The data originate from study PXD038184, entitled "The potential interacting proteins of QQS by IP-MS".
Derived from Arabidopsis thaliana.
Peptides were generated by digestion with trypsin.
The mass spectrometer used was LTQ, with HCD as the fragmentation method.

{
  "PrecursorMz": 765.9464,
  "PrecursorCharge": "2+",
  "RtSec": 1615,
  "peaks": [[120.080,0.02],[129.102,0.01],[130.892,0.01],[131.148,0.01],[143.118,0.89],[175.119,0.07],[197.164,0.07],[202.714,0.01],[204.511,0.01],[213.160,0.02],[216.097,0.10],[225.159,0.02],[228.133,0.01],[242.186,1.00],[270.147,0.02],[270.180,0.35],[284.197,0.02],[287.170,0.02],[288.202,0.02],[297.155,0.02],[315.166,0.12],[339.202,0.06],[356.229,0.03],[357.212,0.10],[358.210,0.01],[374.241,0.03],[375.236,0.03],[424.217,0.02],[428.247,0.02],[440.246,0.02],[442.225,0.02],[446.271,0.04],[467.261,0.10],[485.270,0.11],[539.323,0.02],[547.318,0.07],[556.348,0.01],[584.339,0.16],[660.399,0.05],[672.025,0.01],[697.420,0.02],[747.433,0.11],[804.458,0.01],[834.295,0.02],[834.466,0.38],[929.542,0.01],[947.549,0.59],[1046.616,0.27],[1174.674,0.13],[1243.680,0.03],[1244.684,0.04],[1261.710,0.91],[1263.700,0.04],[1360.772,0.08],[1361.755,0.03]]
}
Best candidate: (cam)-LVSQVISSLTASLR
Confidence in the match: moderate, 80%
Lower-ranked matches: none in contention
Measured neutral mass: 1529.878 Da
Assignments: y1+ +R (175.119), y2+ +L (288.202), y3+ +S (375.236), y4+ +A (446.271), y5+ +T (547.318), y6+ +L (660.399), y7+ +S (747.433), y8+ +S (834.466), y9+ +I (947.549), y10+ +V (1046.616), y11+ +Q (1174.674), y12+ +S (1261.710), y13+ +V (1360.772), b2+ +(cam)-LV (270.180), b3+ +S (357.212), b4+ +Q (485.270), b5+ +V (584.339), b6+ +I (697.420), b12+ (1243.680), y3-NH3+ (358.210), y9-H2O+ (929.542), y12-NH3+ (1244.684), b3-H2O+ (339.202), b4-H2O+ (467.261), a1+ (143.118), a2+ (242.186), internal VI (213.160), internal SQ (216.097), internal QV (228.133), internal VSQ-H2O (297.155), internal VSQ (315.166), internal SQVI (428.247)